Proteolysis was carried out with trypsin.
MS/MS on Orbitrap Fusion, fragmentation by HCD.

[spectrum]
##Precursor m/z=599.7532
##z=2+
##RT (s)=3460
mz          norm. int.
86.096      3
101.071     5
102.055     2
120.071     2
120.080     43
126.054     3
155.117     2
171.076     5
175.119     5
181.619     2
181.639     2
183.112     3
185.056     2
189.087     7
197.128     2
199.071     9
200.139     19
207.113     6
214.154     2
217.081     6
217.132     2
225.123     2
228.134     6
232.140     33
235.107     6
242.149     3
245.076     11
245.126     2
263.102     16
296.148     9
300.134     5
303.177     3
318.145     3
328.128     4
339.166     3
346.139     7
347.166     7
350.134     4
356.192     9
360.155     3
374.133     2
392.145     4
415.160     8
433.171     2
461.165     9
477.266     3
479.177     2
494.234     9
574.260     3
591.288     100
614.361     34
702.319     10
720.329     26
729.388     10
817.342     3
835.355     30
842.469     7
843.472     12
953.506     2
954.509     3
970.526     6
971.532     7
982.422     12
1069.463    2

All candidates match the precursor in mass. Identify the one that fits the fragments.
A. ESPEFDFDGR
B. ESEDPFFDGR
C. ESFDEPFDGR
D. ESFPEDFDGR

Result: C, ESFDEPFDGR. Matched ions (b and y): 7 for A, 7 for B, 12 for C and 8 for D.

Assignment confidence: 99%
Peak assignments: a1+ (102.055), immonium F (120.080), y1+ (175.119), a2+ (189.087), b2-H2O+ (199.071), internal SF-CO (207.113), b2+ (217.081), internal PF-CO (217.132), y2+ (232.140), internal SF (235.107), internal DE (245.076), internal PF (245.126), internal FD (263.102), y5++ (296.148), b3-H2O+ (346.139), y3+ (347.166), internal SFD (350.134), internal PFD (360.155), internal FDE-H2O (374.133), internal FDE (392.145), b4-H2O+ (461.165), b4+ (479.177), y4+ (494.234), y5-NH3+ (574.260), y5+ (591.288), y6-H2O+ (702.319), y6+ (720.329), y7-H2O+ (817.342), y7+ (835.355), y8+ (982.422), y9+ (1069.463)